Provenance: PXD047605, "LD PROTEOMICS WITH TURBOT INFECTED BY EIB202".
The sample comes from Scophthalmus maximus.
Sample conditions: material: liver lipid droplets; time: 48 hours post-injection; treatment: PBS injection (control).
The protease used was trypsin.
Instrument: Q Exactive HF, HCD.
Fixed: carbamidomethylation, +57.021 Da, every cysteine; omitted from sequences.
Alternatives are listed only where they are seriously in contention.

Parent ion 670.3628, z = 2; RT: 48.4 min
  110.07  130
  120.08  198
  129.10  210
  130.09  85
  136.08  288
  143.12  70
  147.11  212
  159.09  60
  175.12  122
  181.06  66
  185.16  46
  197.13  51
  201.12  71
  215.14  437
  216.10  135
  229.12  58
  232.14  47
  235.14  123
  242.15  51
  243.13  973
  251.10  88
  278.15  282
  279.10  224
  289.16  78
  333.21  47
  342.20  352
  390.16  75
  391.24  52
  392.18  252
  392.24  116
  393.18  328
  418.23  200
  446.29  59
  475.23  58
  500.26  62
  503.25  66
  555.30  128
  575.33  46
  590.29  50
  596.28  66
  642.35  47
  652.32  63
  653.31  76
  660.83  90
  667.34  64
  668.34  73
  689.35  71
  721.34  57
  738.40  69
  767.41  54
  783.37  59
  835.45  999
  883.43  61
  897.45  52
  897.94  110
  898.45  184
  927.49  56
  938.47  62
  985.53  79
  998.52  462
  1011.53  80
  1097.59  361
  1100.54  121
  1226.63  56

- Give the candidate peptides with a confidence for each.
  LEVYPYELSVK
Match confidence: 0.99
Alternatives: none close

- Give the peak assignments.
  y1-H2O (129.10), y1-NH3 (130.09), immonium Y (136.08), y1 (147.11), internal LS (201.12), a2 (215.14), internal EV (229.12), b2 (243.13), y3 (333.21), b3 (342.20), internal PYE (390.16), internal EVY (392.18), y7^2 (418.23), y4 (446.29), internal PYEL (503.25), y5 (575.33), internal PYELS (590.29), y6 (738.40), y7 (835.45), y8 (998.52), y9 (1097.59), y10 (1226.63)

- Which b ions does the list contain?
  b2 and b3.

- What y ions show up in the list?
  y1, y3, y4, y5, y6, y7, y8, y9 and y10.

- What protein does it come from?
  Anthrax toxin receptor (A0A8D3B6A0), residues 145 to 155; it is shared, with other genes numbering 6.